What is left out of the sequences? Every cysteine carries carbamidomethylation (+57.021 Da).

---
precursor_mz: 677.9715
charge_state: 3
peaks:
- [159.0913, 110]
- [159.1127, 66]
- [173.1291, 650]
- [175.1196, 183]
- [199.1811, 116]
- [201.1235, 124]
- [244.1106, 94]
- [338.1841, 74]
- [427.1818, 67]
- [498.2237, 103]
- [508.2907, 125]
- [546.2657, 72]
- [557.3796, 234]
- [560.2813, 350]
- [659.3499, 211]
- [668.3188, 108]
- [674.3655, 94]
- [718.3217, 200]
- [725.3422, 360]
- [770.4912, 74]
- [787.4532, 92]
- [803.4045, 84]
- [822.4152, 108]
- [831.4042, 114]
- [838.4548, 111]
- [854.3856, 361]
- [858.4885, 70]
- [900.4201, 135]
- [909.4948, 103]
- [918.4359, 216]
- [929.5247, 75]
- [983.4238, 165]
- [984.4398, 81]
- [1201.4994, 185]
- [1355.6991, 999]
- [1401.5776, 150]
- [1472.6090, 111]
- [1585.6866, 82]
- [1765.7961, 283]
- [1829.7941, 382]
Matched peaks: 175.1196 y1 +R, 338.1841 y2 +Y, 508.2907 y4 +GI, 668.3188 y5 +C, 725.3422 y6 +G, 854.3856 y7 +E, 983.4238 y8 +E, 1201.4994 y10 +SM, 718.3217 b6, 831.4042 b7 +L, 918.4359 b8 +S, 900.4201 b8-H2O
Likeliest peptide: IRDEM(+15.99)GLSMEEGCGIYR
Conf.: very high, 99%
Other candidates: n/a
Molecular formula: C82H134N24O30S3
Error: +3.3 ppm
Share of listed intensity explained: 30%
Bond coverage: 10 of 16
Observed mass: 2030.893 Da

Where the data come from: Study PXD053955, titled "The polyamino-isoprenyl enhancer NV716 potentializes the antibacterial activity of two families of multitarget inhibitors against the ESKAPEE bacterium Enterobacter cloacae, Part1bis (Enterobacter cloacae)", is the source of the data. The sample was prepared from Enterobacter cloacae. The study tests whether the membrane-permeabilizing enhancer NV716 lets oxadiazolone (OX) and cyclipostin/cyclophostin (CyC) inhibitors act on Enterobacter cloacae. It identifies their protein targets by click-chemistry activity-based protein profiling. Cultures were treated with alkyne probes iBPyneOX or CyC32yne plus NV716, or DMSO plus NV716 as the control. Biotin-clicked proteins were enriched on streptavidin and compared by label-free quantification. Recorded for this sample: strain: ATCC 23355; material: cell lysate; extract: streptavidin enrichment of click-labelled proteins. Proteins were digested with trypsin. MS/MS acquired on Q Exactive Plus. The peak lists were processed by MaxQuant, which moves fragments of known charge to their 1+ m/z.